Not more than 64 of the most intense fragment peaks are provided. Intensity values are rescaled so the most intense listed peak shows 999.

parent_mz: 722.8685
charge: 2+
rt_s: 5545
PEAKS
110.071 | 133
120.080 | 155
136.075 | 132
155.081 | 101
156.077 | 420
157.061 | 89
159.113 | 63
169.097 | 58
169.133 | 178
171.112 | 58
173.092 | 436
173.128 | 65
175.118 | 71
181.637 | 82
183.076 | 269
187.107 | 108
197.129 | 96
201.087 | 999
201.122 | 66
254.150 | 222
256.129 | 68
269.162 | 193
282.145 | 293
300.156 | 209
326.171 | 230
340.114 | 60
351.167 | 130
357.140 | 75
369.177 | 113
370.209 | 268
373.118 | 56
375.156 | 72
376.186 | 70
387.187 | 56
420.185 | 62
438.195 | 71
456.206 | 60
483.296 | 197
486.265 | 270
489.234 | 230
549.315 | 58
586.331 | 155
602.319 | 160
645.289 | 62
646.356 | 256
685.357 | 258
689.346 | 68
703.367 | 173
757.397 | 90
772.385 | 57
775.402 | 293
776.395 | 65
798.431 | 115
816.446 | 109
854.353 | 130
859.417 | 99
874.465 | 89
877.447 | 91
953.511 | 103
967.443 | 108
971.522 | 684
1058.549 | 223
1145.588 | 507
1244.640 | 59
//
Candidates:
1) EAVSSPVEYLTLH: 0.99
PTMs: none
Elemental formula: C65H101N15O22
Calculated mass: 1443.7246 Da
Error: -1.5 ppm
Bond coverage: 11 of 12
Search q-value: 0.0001
Protein: Regulator of nonsense transcripts 1 homolog (UPF1, Q9FJR0)
Location: 568-580
Organism: Arabidopsis thaliana
Fragment ions: imm. H (110.071), imm. Y (136.075), y_1 (156.077), VS-28 internal (159.113), VS-18 internal (169.097), PV-28 internal (169.133), AV internal (171.112), a_2 (173.092), b_2-18 (183.076), VS internal (187.107), PV internal (197.129), b_2 (201.087), y_2 (269.162), b_3-18 (282.145), b_3 (300.156), PVE internal (326.171), b_4-18 (369.177), y_3 (370.209), b_4 (387.187), b_5-18 (456.206), y_4 (483.296), y_8(2+) (486.265), PVEY internal (489.234), PVEYL internal (602.319), y_5 (646.356), PVEYLT internal (703.367), y_6-18 (757.397), y_6 (775.402), y_7 (874.465), y_8-18 (953.511), y_8 (971.522), y_9 (1058.549), y_10 (1145.588), y_11 (1244.640)

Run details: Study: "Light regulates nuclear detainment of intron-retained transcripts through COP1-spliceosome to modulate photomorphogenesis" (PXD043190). Material from Arabidopsis thaliana was analysed. Conditions of this sample: genotype: DCS3 overexpression (HA tag); treatment: immunoprecipitation bait DCS3 (HA tag). Proteolysis: trypsin. Fragment spectra were generated by HCD and measured on Orbitrap Fusion.